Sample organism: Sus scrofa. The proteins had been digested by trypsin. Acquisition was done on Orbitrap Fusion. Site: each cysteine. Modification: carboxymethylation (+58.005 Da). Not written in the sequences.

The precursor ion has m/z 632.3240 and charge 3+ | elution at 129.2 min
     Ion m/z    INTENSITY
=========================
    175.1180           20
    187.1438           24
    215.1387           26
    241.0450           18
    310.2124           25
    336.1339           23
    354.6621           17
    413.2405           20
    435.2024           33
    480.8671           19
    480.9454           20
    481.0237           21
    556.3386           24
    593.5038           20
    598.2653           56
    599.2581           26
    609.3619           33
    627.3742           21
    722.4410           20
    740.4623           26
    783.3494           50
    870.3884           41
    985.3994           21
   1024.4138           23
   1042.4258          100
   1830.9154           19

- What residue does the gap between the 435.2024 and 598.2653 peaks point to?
  A gap of 163.0629 fits tyrosine (Y), residue mass 163.0633.

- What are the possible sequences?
  LTILDLALGDSGQYVCR, probability 98%

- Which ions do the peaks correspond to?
  - y1, 175.12
- a2, 187.14
- b2, 215.14
- b3-H2O, 310.21
- y2, 336.13
- internal LDLA, 413.24
- y3, 435.20
- b5, 556.34
- y4, 598.27
- b7-H2O, 722.44
- b7, 740.46
- y6, 783.35
- y7, 870.39
- y8, 985.40
- y9-H2O, 1024.41
- y9, 1042.43

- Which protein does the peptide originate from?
  Obscurin (OBSCN, A0A8W4FKS7), residues 66 to 82; the same sequence is also encoded elsewhere (other genes: 1).

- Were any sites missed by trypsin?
  Missed sites: 0.